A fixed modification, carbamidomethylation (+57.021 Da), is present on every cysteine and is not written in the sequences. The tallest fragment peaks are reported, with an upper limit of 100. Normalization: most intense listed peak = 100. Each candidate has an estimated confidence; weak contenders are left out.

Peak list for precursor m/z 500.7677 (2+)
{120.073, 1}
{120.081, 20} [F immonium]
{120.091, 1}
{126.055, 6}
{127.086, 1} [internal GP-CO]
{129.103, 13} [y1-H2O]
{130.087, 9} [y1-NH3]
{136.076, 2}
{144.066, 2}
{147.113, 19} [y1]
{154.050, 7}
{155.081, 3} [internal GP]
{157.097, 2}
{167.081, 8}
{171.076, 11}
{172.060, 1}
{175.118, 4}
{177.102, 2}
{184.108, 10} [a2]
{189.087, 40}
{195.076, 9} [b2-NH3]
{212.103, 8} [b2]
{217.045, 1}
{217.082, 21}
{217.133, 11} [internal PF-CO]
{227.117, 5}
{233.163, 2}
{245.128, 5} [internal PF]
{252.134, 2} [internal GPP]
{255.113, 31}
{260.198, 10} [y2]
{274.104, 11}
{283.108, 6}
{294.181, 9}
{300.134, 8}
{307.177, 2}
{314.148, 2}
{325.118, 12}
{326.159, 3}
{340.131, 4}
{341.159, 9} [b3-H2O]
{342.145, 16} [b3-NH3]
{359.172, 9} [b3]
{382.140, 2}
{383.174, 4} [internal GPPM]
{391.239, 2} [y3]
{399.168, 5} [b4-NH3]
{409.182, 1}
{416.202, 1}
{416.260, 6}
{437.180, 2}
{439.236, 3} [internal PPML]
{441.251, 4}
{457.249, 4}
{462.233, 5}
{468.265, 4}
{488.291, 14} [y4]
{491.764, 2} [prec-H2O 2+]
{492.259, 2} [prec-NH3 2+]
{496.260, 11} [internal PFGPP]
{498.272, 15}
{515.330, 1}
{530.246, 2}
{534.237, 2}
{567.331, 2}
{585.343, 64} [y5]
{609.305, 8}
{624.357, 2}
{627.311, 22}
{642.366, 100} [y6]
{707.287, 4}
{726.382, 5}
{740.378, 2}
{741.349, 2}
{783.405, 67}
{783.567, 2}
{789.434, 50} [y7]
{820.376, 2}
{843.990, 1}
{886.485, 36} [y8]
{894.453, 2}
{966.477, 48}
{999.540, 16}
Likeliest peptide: NPFGPPMLK (0.99)
Formula: C47H73N11O11S; Calculated monoisotopic mass: 999.5212 Da; Error: -0.3 ppm; Backbone bonds with an ion: 8 of 8; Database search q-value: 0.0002; Source protein: X-ray repair cross-complementing protein 6-like (LOC113494785, A0A7E5VL89); Position in protein: 317-325; Species: Trichoplusia ni; Residues whose order the peaks leave open: none

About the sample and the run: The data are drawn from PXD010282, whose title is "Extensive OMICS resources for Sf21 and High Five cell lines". Species listed for the study: Spodoptera frugiperda and Trichoplusia ni. Conditions of this sample: strain: High Five; material: cells; extract: tryptic peptides, high pH reversed-phase prefractionated; method: MaxQuant Andromeda peak list, HCD FTMS. Enzyme used for proteolysis: trypsin. The software merged each recognised isotope cluster into one peak at charge 1.